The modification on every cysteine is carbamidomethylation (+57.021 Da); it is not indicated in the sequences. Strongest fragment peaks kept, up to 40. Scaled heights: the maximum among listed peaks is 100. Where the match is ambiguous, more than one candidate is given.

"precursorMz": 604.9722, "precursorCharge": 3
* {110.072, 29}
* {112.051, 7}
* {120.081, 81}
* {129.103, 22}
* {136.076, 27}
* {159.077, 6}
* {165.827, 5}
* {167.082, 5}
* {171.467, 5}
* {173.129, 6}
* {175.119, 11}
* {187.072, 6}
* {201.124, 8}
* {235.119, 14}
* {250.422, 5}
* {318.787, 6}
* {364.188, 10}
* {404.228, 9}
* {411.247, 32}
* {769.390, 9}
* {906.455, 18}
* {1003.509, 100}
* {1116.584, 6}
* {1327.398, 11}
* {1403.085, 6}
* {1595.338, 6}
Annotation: 1003.51 -> y8, 120.08 -> immonium F, 411.25 -> y3, 110.07 -> immonium H, 136.08 -> immonium Y, 906.46 -> y7, 235.12 -> int(PH), 175.12 -> y1, 364.19 -> int(TVY), 769.39 -> y6, 201.12 -> int(TV), 173.13 -> int(TV-CO), 187.07 -> b2, 1116.58 -> y9, 159.08 -> a2
Peptide: ADFTVYLPHKDDHVR
Posterior probability: 99%
Calculated mass: 1811.8955 Da | Precursor error: -0.4 ppm | Backbone bonds with an ion: 7 of 14 | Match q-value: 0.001 | Observed mass: 1811.895 Da

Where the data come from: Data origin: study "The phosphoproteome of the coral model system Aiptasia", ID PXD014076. The specimen is from Exaiptasia diaphana. The sample: material: whole anemones; extract: TiO2 phosphopeptide enrichment after high pH fractionation. For digestion, trypsin was used. Multiply charged fragments may be listed at their singly charged m/z, since the data were charge-deconvoluted.